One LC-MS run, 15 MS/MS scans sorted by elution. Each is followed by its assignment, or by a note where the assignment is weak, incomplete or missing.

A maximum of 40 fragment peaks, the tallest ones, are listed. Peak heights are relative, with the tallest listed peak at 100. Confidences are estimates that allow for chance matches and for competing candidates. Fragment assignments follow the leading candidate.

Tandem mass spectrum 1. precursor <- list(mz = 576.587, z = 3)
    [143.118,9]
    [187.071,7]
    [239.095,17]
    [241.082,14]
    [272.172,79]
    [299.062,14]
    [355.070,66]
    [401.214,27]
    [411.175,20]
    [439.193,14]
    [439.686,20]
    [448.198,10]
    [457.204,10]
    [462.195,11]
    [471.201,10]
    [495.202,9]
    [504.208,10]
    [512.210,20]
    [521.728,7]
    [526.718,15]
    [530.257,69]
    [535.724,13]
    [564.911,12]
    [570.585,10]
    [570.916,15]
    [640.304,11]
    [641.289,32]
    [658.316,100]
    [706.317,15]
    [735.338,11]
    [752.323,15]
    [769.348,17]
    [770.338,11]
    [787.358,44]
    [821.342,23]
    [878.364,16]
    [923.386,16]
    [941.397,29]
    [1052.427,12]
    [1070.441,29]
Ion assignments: 658.316 (y5); 272.172 (y2); 530.257 (y4); 787.358 (y6); 641.289 (y5-NH3); 941.397 (b8); 1070.441 (b9); 401.214 (y3); 512.210 (b4); 769.348 (y6-H2O); 923.386 (b8-H2O); 570.916 (parent-NH3+++); 526.718 (b9-H2O++); 241.082 (b2-H2O); 535.724 (b9++); 1052.427 (b9-H2O); 640.304 (b5); 462.195 (b8-H2O++); 735.338 (y12++); 770.338 (y6-NH3); 471.201 (b8++); 570.585 (parent-H2O+++); 187.071 (int(GE))
Peptide matches:
1. EED[-18.0106]RKDGEEQEEPR (confidence 45%)
2. EEDRKDGE[-18.0106]EQEEPR (confidence 10%)
3. EEDRKD[-18.0106]GEEQEEPR (confidence 10%)

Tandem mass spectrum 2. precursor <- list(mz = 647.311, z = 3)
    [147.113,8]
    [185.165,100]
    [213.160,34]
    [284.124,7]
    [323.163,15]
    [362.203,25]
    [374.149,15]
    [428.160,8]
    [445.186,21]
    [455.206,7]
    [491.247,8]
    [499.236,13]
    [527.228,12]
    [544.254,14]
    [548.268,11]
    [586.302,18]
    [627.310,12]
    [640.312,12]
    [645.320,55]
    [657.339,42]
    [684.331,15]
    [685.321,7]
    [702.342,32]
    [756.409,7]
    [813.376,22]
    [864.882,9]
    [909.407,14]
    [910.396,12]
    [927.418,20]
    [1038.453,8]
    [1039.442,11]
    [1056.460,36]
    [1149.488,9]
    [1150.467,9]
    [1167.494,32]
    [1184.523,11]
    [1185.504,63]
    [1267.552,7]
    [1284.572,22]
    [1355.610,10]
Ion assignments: 185.165 (a2); 645.320 (y6); 657.339 (b7); 213.160 (b2); 702.342 (y7); 1167.494 (y11-NH3); 362.203 (y3); 813.376 (y8-NH3); 927.418 (y9-NH3); 586.302 (b6); 323.163 (y6++); 374.149 (int(AGMN)); 684.331 (y7-H2O); 640.312 (b7-NH3); 627.310 (y6-H2O); 1184.523 (y11); 548.268 (y5); 1038.453 (y10-NH3); 491.247 (y4); 147.113 (y1); 685.321 (y7-NH3); 284.124 (int(PGE)); 756.409 (b8)
Peptide matches:
1. VIAGMNAVEE[-18.0106]NQGPGESQK (confidence 60%)
2. VIAGMNAVE[-18.0106]ENQGPGESQK (confidence 30%)

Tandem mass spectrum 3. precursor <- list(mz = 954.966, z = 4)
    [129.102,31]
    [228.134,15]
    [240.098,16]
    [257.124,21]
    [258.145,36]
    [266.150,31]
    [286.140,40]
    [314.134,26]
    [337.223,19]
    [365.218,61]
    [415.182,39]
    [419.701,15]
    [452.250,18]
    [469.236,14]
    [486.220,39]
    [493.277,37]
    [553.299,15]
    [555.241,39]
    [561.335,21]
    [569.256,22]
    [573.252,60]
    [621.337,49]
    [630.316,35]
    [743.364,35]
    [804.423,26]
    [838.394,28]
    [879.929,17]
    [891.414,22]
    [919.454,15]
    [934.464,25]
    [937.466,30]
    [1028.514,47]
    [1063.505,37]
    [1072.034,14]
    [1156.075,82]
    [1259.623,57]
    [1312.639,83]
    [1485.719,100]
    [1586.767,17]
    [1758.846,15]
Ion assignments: 1485.719 (y15); 1312.639 (y27++); 1156.075 (y24++); 365.218 (int(PPAV)); 573.252 (b5); 1259.623 (y13); 621.337 (int(PPAVQQ)); 1028.514 (y21++); 286.140 (b2); 555.241 (b5-H2O); 415.182 (b3); 486.220 (b4); 493.277 (int(PPAVQ)); 1063.505 (y11); 258.145 (a2); 630.316 (y13++); 743.364 (y15++); 129.102 (a1); 266.150 (int(PPA)); 937.466 (b9); 838.394 (b8); 314.134 (int(PTD)); 804.423 (y8); 569.256 (int(PTDPAS)); 561.335 (y5); 257.124 (int(QQ)); 1586.767 (y16); 879.929 (y18++); 553.299 (int(PASPTV)); 228.134 (int(VQ)); 1758.846 (y18); 919.454 (y9); 1072.034 (y22++)
Peptide matches:
1. [+57.0215]-VEEASPPAVQQPTDPASPTVATTPEPVGSDAGDKNATK (confidence 35%)
2. VE[+57.0215]EASPPAVQQPTDPASPTVATTPEPVGSDAGDKNATK (confidence 5%)

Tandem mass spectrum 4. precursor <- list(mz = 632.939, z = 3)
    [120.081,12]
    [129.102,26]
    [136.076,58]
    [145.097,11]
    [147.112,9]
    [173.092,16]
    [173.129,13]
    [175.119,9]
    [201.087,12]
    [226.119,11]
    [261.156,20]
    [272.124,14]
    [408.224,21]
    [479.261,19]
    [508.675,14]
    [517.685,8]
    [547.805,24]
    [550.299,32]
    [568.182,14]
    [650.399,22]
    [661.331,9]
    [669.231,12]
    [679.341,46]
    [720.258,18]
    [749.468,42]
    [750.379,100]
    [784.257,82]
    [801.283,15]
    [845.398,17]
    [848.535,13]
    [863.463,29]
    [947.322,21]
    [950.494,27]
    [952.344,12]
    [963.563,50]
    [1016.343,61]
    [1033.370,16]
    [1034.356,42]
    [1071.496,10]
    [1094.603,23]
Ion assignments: 750.379 (y7); 784.257 (b7); 1016.343 (b9-H2O); 136.076 (immonium Y); 679.341 (y6); 1034.356 (b9); 550.299 (y5); 863.463 (y8); 950.494 (y9); 129.102 (y1-H2O); 408.224 (y3); 947.322 (b8); 261.156 (y2); 479.261 (y4); 720.258 (b7-CH4SO); 173.092 (int(AE-CO)); 568.182 (b5); 508.675 (b9-H2O++); 272.124 (int(AEA)); 201.087 (int(AE)); 120.081 (immonium F); 669.231 (b6); 661.331 (y6-H2O); 147.112 (y1); 517.685 (b9++)
Peptide matches:
1. HM[+15.9949]N[-17.0265]ADTDYSIAEAAFNK (confidence 70%)

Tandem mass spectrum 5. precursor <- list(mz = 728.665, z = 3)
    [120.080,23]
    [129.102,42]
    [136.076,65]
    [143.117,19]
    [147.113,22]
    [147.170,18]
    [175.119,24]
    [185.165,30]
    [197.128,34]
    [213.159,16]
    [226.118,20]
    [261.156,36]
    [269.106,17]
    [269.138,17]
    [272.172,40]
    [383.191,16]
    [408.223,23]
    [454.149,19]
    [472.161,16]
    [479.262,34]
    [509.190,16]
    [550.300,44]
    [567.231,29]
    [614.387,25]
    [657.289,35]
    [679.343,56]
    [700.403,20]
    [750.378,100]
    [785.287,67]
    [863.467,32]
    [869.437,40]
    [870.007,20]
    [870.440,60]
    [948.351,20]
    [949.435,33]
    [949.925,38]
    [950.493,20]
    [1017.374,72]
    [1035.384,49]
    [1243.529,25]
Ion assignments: 750.378 (y7); 136.076 (immonium Y); 679.343 (y6); 550.300 (y5); 129.102 (y1-H2O); 261.156 (y2); 479.262 (y4); 863.467 (y8); 120.080 (immonium F); 408.223 (y3); 147.113 (y1); 950.493 (y9); 143.117 (immonium K(ac))
Peptide matches:
1. N[+0.9840]K[+42.0106]HMNADTDYSIAEAAFNK via the M+1 peak (confidence 45%)
2. NK[+42.0106]HMN[+0.9840]ADTDYSIAEAAFNK via the M+1 peak (confidence 40%)

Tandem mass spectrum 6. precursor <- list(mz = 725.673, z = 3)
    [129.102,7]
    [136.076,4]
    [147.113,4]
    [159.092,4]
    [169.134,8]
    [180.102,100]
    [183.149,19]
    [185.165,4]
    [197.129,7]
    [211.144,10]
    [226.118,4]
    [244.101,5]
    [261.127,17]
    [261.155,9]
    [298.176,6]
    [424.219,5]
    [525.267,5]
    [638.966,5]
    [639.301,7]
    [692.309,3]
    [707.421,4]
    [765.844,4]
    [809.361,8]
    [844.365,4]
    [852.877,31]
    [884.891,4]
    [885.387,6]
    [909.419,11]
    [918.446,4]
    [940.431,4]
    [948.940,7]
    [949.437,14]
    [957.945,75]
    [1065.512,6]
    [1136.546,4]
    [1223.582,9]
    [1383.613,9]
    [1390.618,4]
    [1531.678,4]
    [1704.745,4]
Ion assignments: 852.877 (y14++); 183.149 (int(PL-CO)); 261.127 (b2); 949.437 (y16-NH3++); 909.419 (y15++); 211.144 (int(PL)); 1383.613 (y11); 261.155 (y2); 1223.582 (y10); 809.361 (y13++); 129.102 (y1-H2O); 639.301 (y16+++ iso1); 197.129 (b2-CH4SO); 298.176 (int(PLS)); 1065.512 (y8); 424.219 (y3); 638.966 (y16+++); 525.267 (y4); 844.365 (y14-NH3++); 147.113 (y1); 1704.745 (y14); 765.844 (y12++); 1136.546 (y9); 918.446 (y7); 136.076 (immonium Y); 692.309 (y11++)
Peptide matches:
1. LM[+15.9949]PLSSFC[+57.0215]SAFH[+57.0215]QATYNK (confidence 70%)

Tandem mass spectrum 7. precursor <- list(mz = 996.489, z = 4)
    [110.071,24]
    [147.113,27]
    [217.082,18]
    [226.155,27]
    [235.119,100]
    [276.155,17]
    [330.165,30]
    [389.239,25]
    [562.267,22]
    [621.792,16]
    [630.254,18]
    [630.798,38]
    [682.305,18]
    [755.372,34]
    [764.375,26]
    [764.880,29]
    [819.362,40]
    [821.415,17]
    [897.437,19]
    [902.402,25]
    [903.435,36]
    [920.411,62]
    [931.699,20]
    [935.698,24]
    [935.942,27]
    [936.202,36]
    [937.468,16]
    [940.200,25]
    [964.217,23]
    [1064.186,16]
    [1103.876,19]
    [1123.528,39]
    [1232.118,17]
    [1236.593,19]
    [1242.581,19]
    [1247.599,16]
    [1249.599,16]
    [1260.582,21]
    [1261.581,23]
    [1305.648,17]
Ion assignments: -
Peptide matches: no reliable match

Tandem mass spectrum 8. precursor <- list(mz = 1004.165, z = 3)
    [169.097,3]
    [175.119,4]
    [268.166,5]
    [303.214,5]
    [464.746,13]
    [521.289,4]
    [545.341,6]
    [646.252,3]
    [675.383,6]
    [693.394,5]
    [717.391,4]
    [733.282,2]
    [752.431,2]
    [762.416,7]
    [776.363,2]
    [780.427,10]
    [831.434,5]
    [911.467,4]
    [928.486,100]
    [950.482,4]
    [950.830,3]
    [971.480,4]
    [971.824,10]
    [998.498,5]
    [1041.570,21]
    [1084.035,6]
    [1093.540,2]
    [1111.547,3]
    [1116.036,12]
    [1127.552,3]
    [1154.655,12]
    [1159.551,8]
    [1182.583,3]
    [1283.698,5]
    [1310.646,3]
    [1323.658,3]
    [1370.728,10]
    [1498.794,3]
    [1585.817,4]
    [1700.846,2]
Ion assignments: 928.486 (y8); 1041.570 (y9); 464.746 (y8++); 1116.036 (y21++); 1154.655 (y10); 780.427 (b8); 971.824 (y28+++); 1370.728 (y12); 1159.551 (y22++); 762.416 (b8-H2O); 545.341 (y4); 1084.035 (y21-CH4SO++); 675.383 (b7-H2O); 1283.698 (y11); 268.166 (int(PAV)); 693.394 (b7); 303.214 (y2); 998.498 (parent-NH3+++); 831.434 (y7); 521.289 (y9++); 717.391 (y6); 911.467 (y8-NH3); 175.119 (y1); 1585.817 (y15); 950.482 (y18++); 1498.794 (y14); 1127.552 (y22-CH4SO++); 169.097 (int(PA)); 1111.547 (b11); 1310.646 (b13); 1182.583 (b12); 646.252 (int(PSM[+15.9949]AQD)); 1323.658 (y25++); 752.431 (a8); 1093.540 (b11-H2O); 776.363 (b16-H2O++); 1700.846 (y16)
Peptide matches:
1. D[-18.0106]PAVISKSPSM[+15.9949]AQDSGASELLPNGDLEKR (confidence 75%)
2. DPAVIS[-18.0106]KSPSM[+15.9949]AQDSGASELLPNGDLEKR (confidence 5%)

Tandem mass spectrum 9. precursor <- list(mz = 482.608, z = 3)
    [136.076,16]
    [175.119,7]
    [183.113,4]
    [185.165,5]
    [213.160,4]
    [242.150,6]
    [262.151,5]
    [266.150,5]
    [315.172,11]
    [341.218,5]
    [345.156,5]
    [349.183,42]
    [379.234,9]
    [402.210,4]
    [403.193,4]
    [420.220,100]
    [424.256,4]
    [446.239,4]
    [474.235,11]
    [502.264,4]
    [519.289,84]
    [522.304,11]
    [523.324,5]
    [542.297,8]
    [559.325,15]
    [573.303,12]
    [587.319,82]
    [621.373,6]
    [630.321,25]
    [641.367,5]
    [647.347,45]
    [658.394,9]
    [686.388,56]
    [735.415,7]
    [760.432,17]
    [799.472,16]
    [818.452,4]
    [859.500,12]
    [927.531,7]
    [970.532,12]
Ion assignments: 420.220 (y4); 519.289 (y5); 587.319 (b5); 686.388 (b6); 647.347 (y6); 349.183 (y3); 630.321 (y6-NH3); 760.432 (y7); 136.076 (immonium Y); 799.472 (b7); 559.325 (a5); 859.500 (y8); 970.532 (y9); 315.172 (y6-H2O++); 658.394 (a6); 175.119 (y1); 927.531 (b8); 242.150 (int(LQ)); 262.151 (y2); 185.165 (int(VL-CO)); 341.218 (int(VLQ)); 403.193 (y4-NH3); 183.113 (b2-NH3); 402.210 (y4-H2O); 213.160 (int(VL)); 502.264 (y5-NH3)
Peptide matches:
1. KAIYE[-18.0106]VLQVASSR (confidence 85%)

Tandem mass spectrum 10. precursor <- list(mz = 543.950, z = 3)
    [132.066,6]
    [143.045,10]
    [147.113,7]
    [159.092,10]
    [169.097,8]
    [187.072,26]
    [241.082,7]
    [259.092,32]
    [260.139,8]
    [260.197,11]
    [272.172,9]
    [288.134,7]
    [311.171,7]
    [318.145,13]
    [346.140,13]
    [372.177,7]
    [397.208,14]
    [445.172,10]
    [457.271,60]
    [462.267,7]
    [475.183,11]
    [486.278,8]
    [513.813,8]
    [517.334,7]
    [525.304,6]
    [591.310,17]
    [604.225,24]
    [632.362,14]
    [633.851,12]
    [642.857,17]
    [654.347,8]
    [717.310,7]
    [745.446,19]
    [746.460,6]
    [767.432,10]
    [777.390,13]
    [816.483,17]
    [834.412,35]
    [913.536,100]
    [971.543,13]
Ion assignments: -
Peptide matches: no peptide assigned

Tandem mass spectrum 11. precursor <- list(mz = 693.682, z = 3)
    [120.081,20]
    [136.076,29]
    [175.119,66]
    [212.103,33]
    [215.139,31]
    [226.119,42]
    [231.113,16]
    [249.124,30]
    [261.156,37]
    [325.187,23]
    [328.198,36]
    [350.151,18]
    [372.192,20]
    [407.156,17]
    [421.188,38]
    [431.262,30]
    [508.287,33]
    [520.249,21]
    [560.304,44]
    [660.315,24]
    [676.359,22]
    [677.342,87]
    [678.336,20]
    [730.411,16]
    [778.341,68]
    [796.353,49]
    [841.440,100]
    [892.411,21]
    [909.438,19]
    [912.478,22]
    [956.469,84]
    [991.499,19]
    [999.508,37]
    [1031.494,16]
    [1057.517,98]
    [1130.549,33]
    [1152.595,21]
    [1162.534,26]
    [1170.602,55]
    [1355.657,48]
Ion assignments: 841.440 (y8); 1057.517 (y10); 956.469 (y9); 778.341 (b6-H2O); 1170.602 (y11); 796.353 (b6); 560.304 (y5); 261.156 (y2); 215.139 (int(LT)); 431.262 (y4); 249.124 (a2); 136.076 (immonium Y); 1152.595 (y11-H2O); 892.411 (b7-NH3); 372.192 (b3-H2O); 120.081 (immonium F); 909.438 (b7); 407.156 (int(ENY)); 730.411 (y7)
Peptide matches:
1. EFLENYLLTDE[-18.0106]GLEAVNK (confidence 80%)
2. EFLENYLLTD[-18.0106]EGLEAVNK (confidence 10%)

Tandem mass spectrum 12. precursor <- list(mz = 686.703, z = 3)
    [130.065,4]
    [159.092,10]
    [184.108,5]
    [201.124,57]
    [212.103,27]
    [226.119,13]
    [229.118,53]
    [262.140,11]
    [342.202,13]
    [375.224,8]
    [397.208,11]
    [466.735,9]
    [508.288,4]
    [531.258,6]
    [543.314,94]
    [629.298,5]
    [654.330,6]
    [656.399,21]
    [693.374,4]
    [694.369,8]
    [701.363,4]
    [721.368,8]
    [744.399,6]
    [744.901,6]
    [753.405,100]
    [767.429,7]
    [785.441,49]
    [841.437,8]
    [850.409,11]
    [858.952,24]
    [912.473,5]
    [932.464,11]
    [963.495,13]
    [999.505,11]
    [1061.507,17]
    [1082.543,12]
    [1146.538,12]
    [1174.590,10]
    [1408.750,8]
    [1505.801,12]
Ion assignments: 753.405 (y13++); 543.314 (y5); 201.124 (a2); 229.118 (b2); 785.441 (y7); 212.103 (int(PN)); 858.952 (y15++); 656.399 (y6); 342.202 (b3); 1505.801 (y13); 1082.543 (y9); 397.208 (int(PALD)); 262.140 (y2); 159.092 (immonium W); 721.368 (int(PPKTWE[-18.0106])); 1408.750 (y12); 375.224 (y3); 767.429 (y7-H2O); 744.901 (y13-H2O++ iso1); 744.399 (y13-H2O++); 184.108 (int(PN-CO))
Peptide matches:
1. DLLPNPPKTWE[-18.0106]EIPALDK (confidence 75%)
2. DLLPNPPKTWEE[-18.0106]IPALDK (confidence 5%)
3. DLLPNPPKT[-18.0106]WEEIPALDK (confidence 5%)

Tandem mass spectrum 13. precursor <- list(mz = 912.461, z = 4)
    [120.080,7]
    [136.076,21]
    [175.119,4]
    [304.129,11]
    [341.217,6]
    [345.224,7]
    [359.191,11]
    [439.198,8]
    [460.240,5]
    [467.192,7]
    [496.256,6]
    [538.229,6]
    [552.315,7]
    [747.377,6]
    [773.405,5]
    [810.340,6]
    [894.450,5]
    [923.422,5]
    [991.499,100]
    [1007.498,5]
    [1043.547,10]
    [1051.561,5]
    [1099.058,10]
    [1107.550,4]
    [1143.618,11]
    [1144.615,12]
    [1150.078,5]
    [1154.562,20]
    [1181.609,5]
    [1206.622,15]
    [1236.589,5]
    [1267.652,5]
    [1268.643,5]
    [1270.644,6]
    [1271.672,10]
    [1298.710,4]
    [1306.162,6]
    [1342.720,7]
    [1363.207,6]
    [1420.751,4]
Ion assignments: 991.499 (y8); 136.076 (immonium Y); 1154.562 (y9); 304.129 (b3); 1099.058 (y18++); 439.198 (a4); 120.080 (immonium F); 345.224 (y3); 467.192 (b4); 747.377 (y6); 1306.162 (y22++); 496.256 (y8++); 810.340 (b8); 538.229 (b5); 1270.644 (y21++); 923.422 (b9); 1267.652 (y10); 1236.589 (b12); 894.450 (y7); 1107.550 (b11); 175.119 (y1)
Peptide matches:
1. [+42.0106]-FGGYAQSGLLAEITPDKAFQDKLYPFTWDAVR (confidence 90%)

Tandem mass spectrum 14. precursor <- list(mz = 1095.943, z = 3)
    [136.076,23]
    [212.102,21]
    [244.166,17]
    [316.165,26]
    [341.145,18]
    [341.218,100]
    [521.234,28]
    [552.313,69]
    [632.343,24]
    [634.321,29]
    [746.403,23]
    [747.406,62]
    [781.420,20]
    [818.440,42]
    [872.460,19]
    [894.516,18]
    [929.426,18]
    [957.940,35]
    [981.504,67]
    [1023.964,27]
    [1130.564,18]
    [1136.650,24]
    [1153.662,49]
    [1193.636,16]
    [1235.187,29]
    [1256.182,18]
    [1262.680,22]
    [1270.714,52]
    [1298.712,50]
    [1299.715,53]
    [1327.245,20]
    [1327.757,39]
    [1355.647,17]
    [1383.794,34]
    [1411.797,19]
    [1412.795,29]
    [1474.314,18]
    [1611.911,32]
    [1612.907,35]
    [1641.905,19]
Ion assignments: 341.218 (y3); 552.313 (y5); 981.504 (b8); 747.406 (b6); 1299.715 (y11 iso1); 1298.712 (y11); 818.440 (b7); 1612.907 (y14 iso1); 1611.911 (y14); 1412.795 (y12 iso1); 634.321 (b5); 521.234 (b4); 136.076 (immonium Y); 1262.680 (b11); 212.102 (int(PN)); 781.420 (b14++); 1411.797 (y12); 244.166 (y2)
Peptide matches:
1. YNGK[+58.0055]LIAYPIAVEALSLIYNKDLLPNPPK (confidence 35%)

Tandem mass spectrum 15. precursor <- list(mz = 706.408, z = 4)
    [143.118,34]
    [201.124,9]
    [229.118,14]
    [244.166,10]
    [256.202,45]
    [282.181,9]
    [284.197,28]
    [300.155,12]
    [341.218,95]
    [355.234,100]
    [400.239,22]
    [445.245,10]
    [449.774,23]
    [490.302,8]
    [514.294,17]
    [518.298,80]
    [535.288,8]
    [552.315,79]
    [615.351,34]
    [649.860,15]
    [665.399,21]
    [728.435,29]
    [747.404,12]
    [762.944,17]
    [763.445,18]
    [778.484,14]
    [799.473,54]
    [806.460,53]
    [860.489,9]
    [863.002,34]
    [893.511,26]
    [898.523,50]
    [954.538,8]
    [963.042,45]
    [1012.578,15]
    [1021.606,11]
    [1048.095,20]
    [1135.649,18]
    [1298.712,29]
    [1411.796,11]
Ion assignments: 355.234 (b3); 341.218 (y3); 518.298 (b4); 552.315 (y5); 799.473 (b7); 806.460 (y14++); 963.042 (y17++); 256.202 (a2); 863.002 (y15++); 615.351 (b5); 143.118 (a1); 728.435 (b6); 284.197 (b2); 893.511 (y8); 665.399 (y6); 1048.095 (y19++); 763.445 (y13++ iso1); 1135.649 (y10); 762.944 (y13++); 1012.578 (y18++); 649.860 (y11++); 229.118 (int(VE)); 778.484 (y7); 300.155 (int(AVE)); 1021.606 (y9); 244.166 (y2); 445.245 (int(IAYP)); 201.124 (int(LS)); 282.181 (int(PIA)); 490.302 (a4); 535.288 (y5-NH3)
Peptide matches:
1. [+57.0215]-LIAYPIAVEALSLIYNKDLLPNPPK (confidence 70%)

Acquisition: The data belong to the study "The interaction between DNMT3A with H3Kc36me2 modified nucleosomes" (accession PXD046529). The sample analysed here came from Homo sapiens. Recorded for this sample: material: recombinant DNMT3A1 (1-427) in complex with H3Kc36me2 nucleosomes; treatment: EDC/sulfo-NHS cross-linking; extract: gel bands above DNMT3A1 1-427, tryptic digest. Peptides were generated by digestion with trypsin. Analysis was carried out on Orbitrap Fusion Lumos.